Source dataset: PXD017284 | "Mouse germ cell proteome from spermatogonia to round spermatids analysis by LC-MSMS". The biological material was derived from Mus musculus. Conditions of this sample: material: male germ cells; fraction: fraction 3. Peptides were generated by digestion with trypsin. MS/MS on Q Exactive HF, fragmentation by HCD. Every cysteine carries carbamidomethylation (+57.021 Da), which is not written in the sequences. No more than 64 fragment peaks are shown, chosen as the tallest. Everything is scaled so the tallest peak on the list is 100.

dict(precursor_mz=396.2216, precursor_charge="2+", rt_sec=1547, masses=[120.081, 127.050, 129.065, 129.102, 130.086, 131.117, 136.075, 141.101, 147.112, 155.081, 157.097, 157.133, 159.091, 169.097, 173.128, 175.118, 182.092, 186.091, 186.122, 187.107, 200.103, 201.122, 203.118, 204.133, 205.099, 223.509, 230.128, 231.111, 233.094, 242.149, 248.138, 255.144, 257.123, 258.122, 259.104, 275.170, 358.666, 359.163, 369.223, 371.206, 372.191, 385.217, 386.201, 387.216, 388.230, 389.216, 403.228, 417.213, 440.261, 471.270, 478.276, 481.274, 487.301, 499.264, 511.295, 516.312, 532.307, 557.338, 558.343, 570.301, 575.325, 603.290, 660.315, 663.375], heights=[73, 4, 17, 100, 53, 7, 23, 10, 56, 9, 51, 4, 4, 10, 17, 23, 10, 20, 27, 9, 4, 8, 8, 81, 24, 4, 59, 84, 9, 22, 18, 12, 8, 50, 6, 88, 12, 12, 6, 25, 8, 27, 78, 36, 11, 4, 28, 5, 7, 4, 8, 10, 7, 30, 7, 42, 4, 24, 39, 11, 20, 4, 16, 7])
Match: QFLQAGK, firm, 99%
Formula: C36H58N10O10; Neutral mass: 790.429 Da; Stretches of unproven order: none
Peak annotations:
imm. F 120.081
int(AG) 129.065
y1-H2O 129.102
y1-NH3 130.086
y1 147.112
y2-H2O 186.122
y2-NH3 187.107
int(QA) 200.103
y2 204.133
int(LQ) 242.149
a2 248.138
int(QAG) 257.123
b2-H2O 258.122
b2-NH3 259.104
y3 275.170
b3-H2O 371.206
b3-NH3 372.191
y4-H2O 385.217
y4-NH3 386.201
prec-H2O++ 387.216
b3 389.216
y4 403.228
b4-H2O 499.264
y5 516.312
b5-H2O 570.301
y6 663.375